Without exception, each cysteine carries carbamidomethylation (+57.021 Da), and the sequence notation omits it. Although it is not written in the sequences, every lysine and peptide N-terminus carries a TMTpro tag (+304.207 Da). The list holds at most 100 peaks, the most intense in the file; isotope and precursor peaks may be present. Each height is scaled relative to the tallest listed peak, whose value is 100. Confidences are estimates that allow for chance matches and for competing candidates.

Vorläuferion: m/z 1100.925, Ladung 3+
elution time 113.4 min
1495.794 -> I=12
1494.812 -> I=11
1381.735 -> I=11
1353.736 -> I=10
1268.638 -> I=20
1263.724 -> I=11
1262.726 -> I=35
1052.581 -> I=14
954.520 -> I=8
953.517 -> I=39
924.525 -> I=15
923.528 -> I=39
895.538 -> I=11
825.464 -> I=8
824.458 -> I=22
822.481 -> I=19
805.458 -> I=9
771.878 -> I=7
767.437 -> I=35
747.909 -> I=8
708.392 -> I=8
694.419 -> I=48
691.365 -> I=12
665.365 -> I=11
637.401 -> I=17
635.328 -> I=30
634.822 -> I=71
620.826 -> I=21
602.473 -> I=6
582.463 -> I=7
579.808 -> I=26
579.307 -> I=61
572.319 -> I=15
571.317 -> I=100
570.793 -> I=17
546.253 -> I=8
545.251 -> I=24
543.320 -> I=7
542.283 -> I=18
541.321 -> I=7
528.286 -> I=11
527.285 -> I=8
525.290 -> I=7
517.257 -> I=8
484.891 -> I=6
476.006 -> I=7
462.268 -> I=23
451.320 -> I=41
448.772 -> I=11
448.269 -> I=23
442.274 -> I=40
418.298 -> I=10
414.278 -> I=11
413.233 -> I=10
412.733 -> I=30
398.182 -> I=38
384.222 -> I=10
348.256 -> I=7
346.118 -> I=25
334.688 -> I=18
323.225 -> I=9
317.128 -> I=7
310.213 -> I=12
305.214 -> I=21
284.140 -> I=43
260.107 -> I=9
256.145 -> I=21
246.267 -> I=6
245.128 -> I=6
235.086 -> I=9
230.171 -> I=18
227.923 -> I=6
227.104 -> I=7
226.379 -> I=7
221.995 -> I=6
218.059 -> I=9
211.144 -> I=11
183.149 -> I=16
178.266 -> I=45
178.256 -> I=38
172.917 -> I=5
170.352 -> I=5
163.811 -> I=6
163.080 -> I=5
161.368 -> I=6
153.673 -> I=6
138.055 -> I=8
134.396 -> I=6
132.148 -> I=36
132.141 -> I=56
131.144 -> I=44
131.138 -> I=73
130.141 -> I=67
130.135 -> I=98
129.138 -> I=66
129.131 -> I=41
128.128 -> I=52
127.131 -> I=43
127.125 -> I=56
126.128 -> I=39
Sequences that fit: {"HEPVGVCGQIIPWNFPLVMQGWK": 0.99}
Share of listed intensity explained: 79% | Neutral mass: 3299.753 Da
Matched peaks: b2+ = 571.317 | tag reporter = 130.135 | tag reporter = 131.138 | b9++ = 634.822 | tag reporter = 130.141 | tag reporter = 129.138 | tag reporter = 127.125 | tag reporter = 132.141 | tag reporter = 128.128 | y3+ = 694.419 | tag reporter = 131.144 | tag reporter = 127.131 | internal-PW = 284.140 | tag reporter = 129.131 | y1+ = 451.320 | b1+ = 442.274 | y5+ = 953.517 | tag reporter = 126.128 | b6+ = 923.528 | internal-PWN = 398.182 | tag reporter = 132.148 | b4+ = 767.437 | y8+ = 1262.726 | b5++ = 412.733 | b9++ isotope = 635.328 | internal-CGQ = 346.118 | internal-PWNF = 545.251 | b6++ = 462.268 | b5+ = 824.458 | internal-PW-CO = 256.145 | intact tag = 305.214 | b9+ = 1268.638 | y4+ = 822.481 | b3++ = 334.688 | b7++ = 542.283 | b8++ = 570.793 | y2+ = 637.401 | internal-IP-CO = 183.149 | b6+ isotope = 924.525 | b2+ isotope = 572.319 | y6+ = 1052.581 | internal-PLV = 310.213 | b10++ = 691.365 | a1+ = 414.278 | b11+ = 1494.812 | internal-IP = 211.144 | y8+ isotope = 1263.724 | a6+ = 895.538 | b5++ isotope = 413.233 | b4++ = 384.222 | internal-CG = 218.059 | y4-NH3+ = 805.458 | internal-VC = 260.107 | y5+ isotope = 954.520 | internal-PWNF isotope = 546.253 | b5+ isotope = 825.464 | b11++ = 747.909 | internal-GVC = 317.128 | a2+ = 543.320 | internal-EP = 227.104 | internal-FP = 245.128

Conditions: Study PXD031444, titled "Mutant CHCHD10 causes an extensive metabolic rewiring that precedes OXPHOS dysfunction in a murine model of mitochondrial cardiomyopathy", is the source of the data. Source organism: Mus musculus. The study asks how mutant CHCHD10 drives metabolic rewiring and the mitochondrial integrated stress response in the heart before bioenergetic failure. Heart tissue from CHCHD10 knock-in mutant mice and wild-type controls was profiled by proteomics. Conditions of this sample: material: heart. Cleaved with trypsin. Data were collected with HCD fragmentation on Orbitrap Fusion Lumos.